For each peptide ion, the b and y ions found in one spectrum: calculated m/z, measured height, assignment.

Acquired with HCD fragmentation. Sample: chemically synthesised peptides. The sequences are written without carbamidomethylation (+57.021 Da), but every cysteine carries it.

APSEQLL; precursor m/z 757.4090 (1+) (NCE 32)
132.10;1600 <y1>
169.10;3899 <b2>
245.19;900 <y2>
256.13;2199 <b3>
373.24;900 <y3>
385.17;4899 <b4>
513.23;9999 <b5>
626.31;5297 <b6>
686.37;2600 <y6>

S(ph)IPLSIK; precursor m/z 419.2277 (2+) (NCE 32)
147.11;900 <y1>
260.20;600 <y2>
279.19;7001 <y5^2+>
281.09;100 <b2>
347.23;2500 <y3>
460.31;1500 <y4>
557.37;9999 <y5>

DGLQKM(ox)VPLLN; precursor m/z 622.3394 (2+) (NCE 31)
133.06;6298 <y1>
246.14;5097 <y2>
286.14;1300 <b3>
345.17;600 <b6^2+>
394.70;1300 <b7^2+>
414.20;1000 <b4>
443.23;4099 <b8^2+>
456.28;3798 <y4>
542.29;500 <b5>
689.33;2500 <b6>
788.40;9999 <b7>
830.48;800 <y7>
998.53;6298 <b9>
1111.62;1000 <b10>

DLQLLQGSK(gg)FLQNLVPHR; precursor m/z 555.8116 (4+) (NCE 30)
175.12;800 <y1>
205.12;800 <y3^2+>
229.12;1500 <b2>
312.18;200 <y2>
357.18;1500 <b3>
409.23;9999 <y3>
432.25;300 <y7^2+>
470.26;1000 <b4>
488.79;100 <y8^2+>
508.30;2199 <y4>
562.32;200 <y9^2+>
583.34;500 <b5>
584.33;400 <y14^3+>
621.38;900 <y5>
622.84;200 <b10^2+>
679.38;200 <b11^2+>
711.40;300 <b6>
726.91;300 <y11^2+>
735.43;1600 <y6>
743.41;300 <b12^2+>
755.42;1100 <y12^2+>
800.43;200 <b13^2+>
819.45;500 <y13^2+>
856.97;100 <b14^2+>
863.48;600 <y7>
875.99;500 <y14^2+>
976.57;200 <y8>
1123.64;100 <y9>

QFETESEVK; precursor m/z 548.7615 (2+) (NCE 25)
147.11;3000 <y1>
246.18;4299 <y2>
276.13;1800 <b2>
346.68;600 <y6^2+>
375.22;900 <y3>
405.18;600 <b3>
411.20;500 <y7^2+>
462.26;6498 <y4>
484.73;400 <y8^2+>
506.22;100 <b4>
591.30;6000 <y5>
692.35;9999 <y6>
821.39;6899 <y7>
851.34;100 <b7>
950.41;100 <b8>
968.46;1100 <y8>

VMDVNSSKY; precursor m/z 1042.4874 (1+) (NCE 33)
231.12;1700 <b2>
310.18;2600 <y2>
346.14;9999 <b3>
397.21;1400 <y3>
445.21;1700 <b4>
484.24;3000 <y4>
559.25;1100 <b5>
598.28;3300 <y5>
646.29;1000 <b6>
697.35;1999 <y6>
733.32;200 <b7>
812.38;1100 <y7>
861.41;900 <b8>
943.42;700 <y8>

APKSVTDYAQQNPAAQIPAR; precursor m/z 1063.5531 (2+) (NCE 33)
169.10;1731 <b2>
175.12;1346 <y1>
246.16;384 <y2>
297.19;3076 <b3>
343.21;9999 <y3>
384.22;1731 <b4>
456.29;2500 <y4>
483.29;2115 <b5>
584.35;3076 <y5>
655.39;2115 <y6>
699.37;2693 <b7>
726.43;769 <y7>
823.48;8271 <y8>
862.43;2500 <b8>
915.46;577 <y17^2+>
933.47;2307 <b9>
937.52;5000 <y9>
979.51;2307 <y18^2+>
1028.03;1538 <y19^2+>
1061.53;1346 <b10>
1065.58;3845 <y10>
1189.58;1153 <b11>
1193.64;4423 <y11>
1264.68;5190 <y12>
1303.63;1538 <b12>
1427.74;4423 <y13>
1542.75;1922 <b15>
1643.81;2693 <y15>
1742.88;769 <y16>
1829.91;769 <y17>

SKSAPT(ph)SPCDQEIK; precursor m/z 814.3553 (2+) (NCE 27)
147.11;1899 <y1>
216.13;3601 <b2>
260.20;2900 <y2>
303.17;1400 <b3>
374.20;9999 <b4>
517.30;3200 <y4>
627.76;3798 <y10^2+>
663.28;1999 <y11^2+>
889.41;8398 <y7>
976.44;5600 <y8>
1254.51;7402 <y10>
1368.51;1899 <b12>
1412.58;3300 <y12>

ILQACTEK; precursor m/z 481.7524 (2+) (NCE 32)
147.11;800 <y1>
227.18;2300 <b2>
276.16;800 <y2>
355.23;400 <b3>
377.20;1600 <y3>
425.21;600 <y7^2+>
537.23;2300 <y4>
608.27;5800 <y5>
736.33;9999 <y6>
849.41;5600 <y7>